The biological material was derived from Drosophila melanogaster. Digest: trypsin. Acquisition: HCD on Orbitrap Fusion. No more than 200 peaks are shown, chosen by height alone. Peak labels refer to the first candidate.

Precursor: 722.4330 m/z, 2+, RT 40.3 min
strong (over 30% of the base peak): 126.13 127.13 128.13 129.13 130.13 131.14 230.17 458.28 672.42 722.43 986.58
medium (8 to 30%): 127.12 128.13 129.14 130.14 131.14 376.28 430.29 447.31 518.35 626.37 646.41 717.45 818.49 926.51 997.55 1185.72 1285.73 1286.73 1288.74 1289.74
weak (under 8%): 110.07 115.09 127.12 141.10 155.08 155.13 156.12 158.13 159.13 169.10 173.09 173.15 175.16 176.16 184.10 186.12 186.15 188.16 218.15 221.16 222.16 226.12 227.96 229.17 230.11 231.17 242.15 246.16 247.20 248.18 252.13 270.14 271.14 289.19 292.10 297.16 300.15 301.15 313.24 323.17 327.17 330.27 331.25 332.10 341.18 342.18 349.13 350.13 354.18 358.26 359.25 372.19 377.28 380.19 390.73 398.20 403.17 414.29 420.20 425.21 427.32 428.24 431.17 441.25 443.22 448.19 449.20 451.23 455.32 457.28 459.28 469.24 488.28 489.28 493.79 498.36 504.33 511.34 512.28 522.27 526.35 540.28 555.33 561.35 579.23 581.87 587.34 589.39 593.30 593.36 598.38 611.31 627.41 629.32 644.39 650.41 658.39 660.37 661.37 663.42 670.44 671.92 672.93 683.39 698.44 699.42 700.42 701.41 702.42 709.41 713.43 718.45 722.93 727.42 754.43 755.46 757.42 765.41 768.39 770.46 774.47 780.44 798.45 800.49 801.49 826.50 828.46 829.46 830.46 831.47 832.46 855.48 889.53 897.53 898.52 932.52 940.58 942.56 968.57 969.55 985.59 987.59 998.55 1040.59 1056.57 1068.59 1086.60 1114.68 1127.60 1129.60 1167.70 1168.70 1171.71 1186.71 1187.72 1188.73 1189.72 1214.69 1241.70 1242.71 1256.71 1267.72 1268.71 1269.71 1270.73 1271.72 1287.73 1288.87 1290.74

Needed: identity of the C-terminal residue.
K, that is, lysine.

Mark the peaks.
126.13 [reporter], 127.12 [reporter], 127.12 [reporter], 127.13 [reporter], 128.13 [reporter], 128.13 [reporter], 129.13 [reporter], 129.14 [reporter], 130.13 [reporter], 130.14 [reporter], 131.14 [reporter], 131.14 [reporter], 141.10 [int PA-CO], 155.08 [int AT-H2O], 169.10 [int PA], 173.09 [int AT], 230.11 [int TAG], 230.17 [intact tag], 231.17 [intact tag 13C], 252.13 [int PAT-H2O], 270.14 [int PAT], 271.14 [int AGAA], 301.15 [int ATAG], 341.18 [int PATA], 358.26 [y1-H2O], 359.25 [y1-NH3], 376.28 [y1], 377.28 [y1 13C], 390.73 [b5-H2O++], 398.20 [int PATAG], 428.24 [b6++], 430.29 [a1], 447.31 [y2], 458.28 [b1], 459.28 [b1 13C], 469.24 [int PATAGA], 493.79 [y9++], 518.35 [y3], 555.33 [b2], 589.39 [y4], 598.38 [a3], 626.37 [b3], 646.41 [y5], 699.42 [a4], 709.41 [b4-H2O], 713.43 [prec-H2O++], 717.45 [y6], 718.45 [y6 13C], 722.43 [prec++], 722.93 [prec++ 13C], 727.42 [b4], 770.46 [a5], 780.44 [b5-H2O], 798.45 [b5], 800.49 [y7-H2O], 801.49 [y7-H2O 13C], 818.49 [y7], 855.48 [b6], 889.53 [y8], 898.52 [a7], 926.51 [b7], 968.57 [y9-H2O], 969.55 [y9-NH3], 986.58 [y9], 987.59 [y9 13C], 997.55 [b8], 998.55 [b8 13C], 1040.59 [a9], 1068.59 [b9]

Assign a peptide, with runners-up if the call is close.
1. [+229.1629]-K[+100.0160]PATAGAAAK[+229.1629], probability 90%

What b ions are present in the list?
b1, b2, b3, b4, b5, b6, b7, b8 and b9.

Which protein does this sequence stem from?
IP17216p (RpL23a, A1A6X4), residues 55 to 64.

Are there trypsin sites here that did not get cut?
No missed cleavages.